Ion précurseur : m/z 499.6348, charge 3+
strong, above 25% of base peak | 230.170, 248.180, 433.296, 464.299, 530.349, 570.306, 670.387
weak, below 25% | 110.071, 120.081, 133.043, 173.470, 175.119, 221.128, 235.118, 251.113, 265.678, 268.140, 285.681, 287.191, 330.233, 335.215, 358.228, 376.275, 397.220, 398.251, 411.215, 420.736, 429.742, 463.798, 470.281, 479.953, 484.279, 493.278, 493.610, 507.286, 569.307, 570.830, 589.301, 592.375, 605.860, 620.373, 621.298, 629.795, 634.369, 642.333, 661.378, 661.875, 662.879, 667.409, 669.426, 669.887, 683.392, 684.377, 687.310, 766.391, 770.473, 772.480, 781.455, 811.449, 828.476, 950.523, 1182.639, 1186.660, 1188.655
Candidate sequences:
- [TMT6plex]-GAPDLQRPGK[TMT6plex], 0.99
Modified residues: a TMT 6/10/11-plex tag on the N-terminus and a TMT 6/10/11-plex tag on K10
Chemical formula: C60[13C]8H115N17[15N]2O18
Theoretical neutral mass: 1495.8877 Da
Mass error: -3.4 ppm
Matched intensity: 52%
Bond coverage: 8 of 9
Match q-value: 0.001
Protein match: Grh/CP2 DB domain-containing protein (CTHT_0017400, G0S2J0)
Residues: 583-592
Taxon: Chaetomium thermophilum
Stretches of unproven order: P3-D4
Annotation: 230.170 = intact tag, 265.678 = y3^2+, 287.191 = b1, 330.233 = a2, 335.215 = y4-NH3^2+, 358.228 = b2, 376.275 = y1, 398.251 = internal-LQR, 433.296 = y2, 464.299 = y6^2+, 484.279 = b7^2+, 530.349 = y3, 570.306 = b4, 605.860 = y9^2+, 669.426 = y4-NH3, 683.392 = b5, 811.449 = b6, 950.523 = b7-NH3

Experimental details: Sampled organism(s): Thermochaetoides thermophila. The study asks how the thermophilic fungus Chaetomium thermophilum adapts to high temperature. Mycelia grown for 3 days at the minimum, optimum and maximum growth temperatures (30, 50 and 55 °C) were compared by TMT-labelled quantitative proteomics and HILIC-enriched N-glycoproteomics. Conditions of this sample: strain: CGMCC 3.17990; material: mycelium; medium: CCM medium; time: 3 days growth; temperature: 30, 50 and 55 °C mixed in one TMT set; fraction: 12. The proteins had been digested by trypsin. Instrument and fragmentation method: Q Exactive Plus, HCD.